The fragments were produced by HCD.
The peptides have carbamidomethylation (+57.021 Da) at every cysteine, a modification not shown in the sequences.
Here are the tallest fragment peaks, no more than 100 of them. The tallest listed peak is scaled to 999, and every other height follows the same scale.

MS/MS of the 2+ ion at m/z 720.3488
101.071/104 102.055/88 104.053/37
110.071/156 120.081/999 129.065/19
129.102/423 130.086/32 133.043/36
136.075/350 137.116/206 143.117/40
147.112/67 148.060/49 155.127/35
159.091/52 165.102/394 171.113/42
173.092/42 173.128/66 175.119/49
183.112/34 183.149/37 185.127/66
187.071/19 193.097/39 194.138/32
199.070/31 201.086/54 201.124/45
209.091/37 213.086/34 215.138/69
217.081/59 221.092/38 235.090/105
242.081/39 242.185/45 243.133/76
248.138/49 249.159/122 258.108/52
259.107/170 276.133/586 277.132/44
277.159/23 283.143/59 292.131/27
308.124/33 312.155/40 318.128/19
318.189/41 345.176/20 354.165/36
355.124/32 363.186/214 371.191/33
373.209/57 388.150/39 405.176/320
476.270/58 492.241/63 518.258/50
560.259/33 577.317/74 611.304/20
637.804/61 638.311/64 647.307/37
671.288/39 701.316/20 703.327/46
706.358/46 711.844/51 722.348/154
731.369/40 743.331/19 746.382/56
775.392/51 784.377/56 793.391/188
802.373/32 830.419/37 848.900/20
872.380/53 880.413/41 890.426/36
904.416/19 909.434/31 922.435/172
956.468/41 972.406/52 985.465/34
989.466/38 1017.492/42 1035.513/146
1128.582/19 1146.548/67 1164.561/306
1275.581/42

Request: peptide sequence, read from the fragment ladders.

The precursor's neutral mass is 1438.683 Da, given m/z 720.3488 and charge 2+.

y ions: C-terminus first, starting mass water plus a proton (19.018):
y1 148.060: +129.042 = E
y2 235.090: +87.030 = S
y3 363.186: +128.096 = K
y4 476.270: +113.084 = L/I
y5 577.317: +101.047 = T
y6 706.358: +129.041 = E
y7 793.391: +87.033 = S
y8 922.435: +129.044 = E
y9 1035.513: +113.078 = L/I
y10 1164.561: +129.048 = E
Step from the final y ion to the whole peptide (MH+): 275.13 = a gap that fits F + Q, or K + M(+15.99) (order open)

b series (read from the N-terminus; start 1.007, a proton):
b2 276.133: +275.126 = a gap that fits F + Q, or K + M(+15.99) (order open)
b3 405.176: +129.043 = E
b4 518.258: +113.082 = L/I
b5 647.307: +129.049 = E

Together the steps give [gap 275.126]ELESETLKSE, with each open stretch written as its mass. Any L could be I.

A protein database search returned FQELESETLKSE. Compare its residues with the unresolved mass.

275.126 Da is FQ, whose residues add up to 275.127.
Peptide mass: 1438.683 Da (calculated).

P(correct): 99%
Marked peaks: 148.060: y1+; 235.090: y2+; 363.186: y3+; 476.270: y4+; 577.317: y5+; 706.358: y6+; 793.391: y7+; 922.435: y8+; 1035.513: y9+; 1164.561: y10+; 276.133: b2+; 405.176: b3+; 518.258: b4+; 647.307: b5+; 217.081: y2-H2O+; 345.176: y3-H2O+; 904.416: y8-H2O+; 1146.548: y10-H2O+; 1275.581: y11-NH3+; 259.107: b2-NH3+; 388.150: b3-NH3+; 638.311: b11-NH3++; 248.138: a2+; 215.138: int TL; 242.185: int LK; 243.133: int EL; 258.108: int QE; 318.128: int SET; 371.191: int QEL; 101.071: imm. Q; 102.055: imm. E; 120.081: imm. F